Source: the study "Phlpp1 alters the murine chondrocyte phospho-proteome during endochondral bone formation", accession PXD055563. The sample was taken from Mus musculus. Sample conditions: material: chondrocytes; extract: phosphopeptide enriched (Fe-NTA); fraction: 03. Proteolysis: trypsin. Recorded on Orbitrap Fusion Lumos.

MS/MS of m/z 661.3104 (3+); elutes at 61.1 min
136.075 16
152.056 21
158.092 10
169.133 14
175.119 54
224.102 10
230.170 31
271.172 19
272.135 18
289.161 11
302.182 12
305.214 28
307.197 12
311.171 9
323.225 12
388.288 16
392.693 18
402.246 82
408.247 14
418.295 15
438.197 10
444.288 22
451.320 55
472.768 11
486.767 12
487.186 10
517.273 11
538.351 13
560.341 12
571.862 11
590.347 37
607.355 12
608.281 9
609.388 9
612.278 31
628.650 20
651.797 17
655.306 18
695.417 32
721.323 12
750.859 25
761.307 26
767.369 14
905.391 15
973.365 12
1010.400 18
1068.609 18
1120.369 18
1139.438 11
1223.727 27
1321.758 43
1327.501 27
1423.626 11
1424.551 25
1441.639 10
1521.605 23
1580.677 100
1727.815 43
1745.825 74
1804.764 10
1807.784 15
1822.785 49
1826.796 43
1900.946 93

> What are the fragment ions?
- 175.119: y1
- 289.161: y2
- 402.246: y3
- 517.273: y4
- 767.369: y6
- 1010.400: y7
- 1139.438: y8
- 1327.501: y10
- 1424.551: y11
- 1521.605: y12
- 761.307: y12++
- 486.767: b6++
- 608.281: b7++
- 651.797: b8++
- 1580.677: b10
- 158.092: y1-NH3
- 272.135: y2-NH3
- 271.172: b2-NH3++
- 695.417: b4-NH3
- 628.650: parent-H3PO4+++
- 655.306: parent-H2O+++
- 136.075: imm(Y)
- 305.214: cleaved tag

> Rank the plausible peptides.
[TMTpro]-RPPGMEY[Phospho]SYDINR
Posterior probability: 99%

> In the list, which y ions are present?
y1, y2, y3, y4, y6, y7, y8, y10, y11 and y12.

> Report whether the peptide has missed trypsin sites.
No, none.